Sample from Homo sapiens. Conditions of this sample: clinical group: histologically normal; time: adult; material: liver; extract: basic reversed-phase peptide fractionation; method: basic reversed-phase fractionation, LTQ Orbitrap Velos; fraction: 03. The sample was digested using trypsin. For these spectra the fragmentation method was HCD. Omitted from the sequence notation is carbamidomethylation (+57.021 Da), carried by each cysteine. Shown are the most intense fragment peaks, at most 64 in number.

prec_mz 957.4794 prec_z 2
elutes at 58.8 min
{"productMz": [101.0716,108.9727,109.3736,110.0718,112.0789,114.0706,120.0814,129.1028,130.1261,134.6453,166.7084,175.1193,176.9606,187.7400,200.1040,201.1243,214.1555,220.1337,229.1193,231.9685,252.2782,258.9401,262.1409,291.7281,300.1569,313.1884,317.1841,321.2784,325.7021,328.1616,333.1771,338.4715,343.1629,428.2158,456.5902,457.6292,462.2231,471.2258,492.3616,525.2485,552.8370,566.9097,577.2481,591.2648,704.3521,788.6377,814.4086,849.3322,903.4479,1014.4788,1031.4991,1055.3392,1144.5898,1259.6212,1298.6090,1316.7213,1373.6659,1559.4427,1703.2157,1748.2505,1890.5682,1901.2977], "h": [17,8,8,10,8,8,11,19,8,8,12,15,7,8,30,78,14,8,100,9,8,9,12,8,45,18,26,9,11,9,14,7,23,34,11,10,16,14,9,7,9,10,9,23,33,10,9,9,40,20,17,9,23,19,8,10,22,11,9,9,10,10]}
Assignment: DLAQINDLQAQLEEAN[+0.9840]K - 99%
Chemical formula: C80H132N22O32
Calculated monoisotopic mass: 1912.9378 Da
Precursor error: +3.4 ppm
Bond coverage: 13 of 16
Taxon: Homo sapiens
Order taken from the database: D1-L2, A10-Q11, N16-K17
Explained peaks:
  101.0716 imm. Q
  129.1028 y1-H2O
  200.1040 AQ internal
  201.1243 a2
  229.1193 b2
  262.1409 y2
  300.1569 b3
  313.1884 LAQ internal
  328.1616 QAQ internal
  333.1771 y3
  343.1629 IND internal
  428.2158 b4
  462.2231 y4
  471.2258 QIND internal
  591.2648 y5
  704.3521 y6
  814.4086 y7-H2O
  903.4479 y8
  1014.4788 y9-NH3
  1031.4991 y9
  1144.5898 y10
  1259.6212 y11
  1373.6659 y12